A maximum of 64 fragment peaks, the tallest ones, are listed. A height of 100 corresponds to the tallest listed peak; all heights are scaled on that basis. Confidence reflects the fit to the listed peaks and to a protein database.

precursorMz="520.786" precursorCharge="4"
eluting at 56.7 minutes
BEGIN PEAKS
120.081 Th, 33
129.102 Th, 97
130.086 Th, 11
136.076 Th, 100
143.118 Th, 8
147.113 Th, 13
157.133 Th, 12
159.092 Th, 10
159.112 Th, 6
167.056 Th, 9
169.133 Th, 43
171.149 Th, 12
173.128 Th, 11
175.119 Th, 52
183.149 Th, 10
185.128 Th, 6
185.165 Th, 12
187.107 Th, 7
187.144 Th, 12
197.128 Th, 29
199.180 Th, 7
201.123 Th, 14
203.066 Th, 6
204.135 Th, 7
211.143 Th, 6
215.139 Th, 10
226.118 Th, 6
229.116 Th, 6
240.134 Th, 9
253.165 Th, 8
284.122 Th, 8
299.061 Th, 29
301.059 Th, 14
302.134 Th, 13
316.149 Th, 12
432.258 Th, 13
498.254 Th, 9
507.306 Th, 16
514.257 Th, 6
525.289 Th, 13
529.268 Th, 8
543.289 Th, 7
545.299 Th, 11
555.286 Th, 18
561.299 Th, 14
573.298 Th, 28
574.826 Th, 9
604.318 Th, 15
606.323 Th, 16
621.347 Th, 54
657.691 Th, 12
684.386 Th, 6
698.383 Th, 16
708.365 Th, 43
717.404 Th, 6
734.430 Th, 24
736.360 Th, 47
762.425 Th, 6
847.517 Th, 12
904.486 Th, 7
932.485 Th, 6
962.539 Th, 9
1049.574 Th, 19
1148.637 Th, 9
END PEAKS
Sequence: LRDTSYPVVSDLINGFKR
ID confidence: 0.99
Modifications: none
Explained intensity: 62%
Bond coverage: 11 of 17
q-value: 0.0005
Measured neutral mass: 2079.115 Da
Order not shown by the fragments: L1-R2, D3-S5, P7-V8, G15-K17
Explained peaks: 175.12 y1+ +R, 507.31 y4+ +GFK, 621.35 y5+ +N, 734.43 y6+ +I, 847.52 y7+ +L, 962.54 y8+ +D, 1049.57 y9+ +S, 525.29 y9++, 1148.64 y10+ +V, 574.83 y10++, 604.32 y16+++, 573.30 b5+, 736.36 b6+ +Y, 932.49 b8+ +PV, 717.40 y6-NH3+, 253.17 b2-NH3+, 555.29 b5-H2O+, 708.37 a6+, 904.49 a8+, 159.11 internal-VS-CO, 169.13 internal-PV-CO, 187.11 internal-VS, 197.13 internal-PV, 201.12 internal-DL-CO, 203.07 internal-SD, 229.12 internal-DL, 284.12 internal-VSD-H2O, 302.13 internal-VSD, 316.15 internal-SDL, 498.25 internal-PVVSD, 120.08 F immonium, 136.08 Y immonium

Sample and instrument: Proteins were subjected to digestion with trypsin. Instrument: Q Exactive (fragmentation by HCD).